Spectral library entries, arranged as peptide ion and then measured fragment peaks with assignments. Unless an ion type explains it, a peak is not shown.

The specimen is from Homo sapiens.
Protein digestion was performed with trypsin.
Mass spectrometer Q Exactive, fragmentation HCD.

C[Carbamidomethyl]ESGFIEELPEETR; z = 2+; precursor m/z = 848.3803
120.080, 842 <immonium F>;
133.043, 495 <a1>;
158.091, 239 <y1-NH3>;
175.118, 885 <y1>;
262.084, 256 <a2>;
276.166, 272 <y2>;
290.079, 310 <b2>;
631.302, 726 <y5>;
744.389, 313 <y6>;
873.430, 248 <y7>;
1002.468, 999 <y8>;
1115.555, 406 <y9>
Conf.: strong

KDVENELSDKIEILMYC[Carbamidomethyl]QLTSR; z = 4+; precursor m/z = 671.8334
133.043, 260 <immonium C(cam)>;
136.075, 999 <immonium Y>;
158.092, 54 <y1-NH3>;
175.118, 162 <y1>;
197.128, 36 <internal LT-H2O>;
215.139, 72 <internal LT>;
226.118, 50 <b2-H2O>;
243.133, 74 <internal EL>;
244.130, 59 <b2>;
245.126, 59 <y2-NH3>;
262.150, 132 <y2>;
289.095, 107 <internal C[Carbamidomethyl]Q>;
302.673, 37 <y5^2>;
324.100, 55 <internal YC[Carbamidomethyl]>;
343.197, 38 <b3>;
363.197, 420 <y3>;
374.179, 42 <y6-NH3^2>;
382.688, 128 <y6^2>;
452.160, 39 <internal YC[Carbamidomethyl]Q>;
455.705, 56 <y7-NH3^2>;
464.220, 187 <y7^2>;
476.281, 368 <y4>;
529.740, 72 <y8^2>;
586.281, 47 <b5>;
587.315, 126 <y5-NH3>;
604.340, 477 <y5>;
636.321, 41 <b11^2>;
640.991, 40 <b16^3>;
700.845, 147 <b12^2>;
715.324, 79 <b6>;
747.343, 65 <y6-NH3>;
757.388, 288 <b13^2>;
764.369, 504 <y6>;
813.930, 483 <b14^2>;
828.406, 115 <b7>;
879.451, 526 <b15^2>;
910.406, 43 <y7-NH3>;
915.441, 51 <b8>;
927.431, 356 <y7>;
960.981, 192 <b16^2>;
1030.466, 98 <b9>;
1041.004, 46 <b17^2>;
1058.472, 113 <y8>;
1105.032, 70 <b18^2>
Conf.: very strong